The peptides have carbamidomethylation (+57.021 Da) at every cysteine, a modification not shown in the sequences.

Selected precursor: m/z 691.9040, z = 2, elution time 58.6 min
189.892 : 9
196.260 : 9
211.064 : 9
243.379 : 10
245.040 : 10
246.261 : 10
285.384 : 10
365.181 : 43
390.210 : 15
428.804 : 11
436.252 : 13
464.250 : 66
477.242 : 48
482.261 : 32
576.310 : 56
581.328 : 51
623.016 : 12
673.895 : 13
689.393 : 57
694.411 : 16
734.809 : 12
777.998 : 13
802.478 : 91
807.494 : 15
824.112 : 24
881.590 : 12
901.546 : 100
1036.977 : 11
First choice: (-17.03)-QLASVVLLVSGTGR
Conf.: good, 90%
Other contenders: none found
Modified residues: cyclisation to pyroglutamate on the N-terminus
Elemental formula: C61H107N17O19
Theoretical neutral mass: 1381.7929 Da
Backbone bonds with an ion: 6 of 13
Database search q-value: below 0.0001
Source protein: NONE-like protein (CTHT_0008190, G0RZZ7)
Location: 389-402
Taxon: Chaetomium thermophilum
Measured neutral mass: 1381.793 Da
Assignments:
mz,ion
365.18,b4-H2O
390.21,y4
464.25,b5-H2O
477.24,y5
482.26,b5
576.31,y6
581.33,b6
689.39,y7
694.41,b7
802.48,y8
807.49,b8
901.55,y9

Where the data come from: The sample analysed here came from Thermochaetoides thermophila. Sample conditions: material: purified mitochondrial complex I. Protease used: trypsin. Setup: Orbitrap Fusion Lumos, HCD.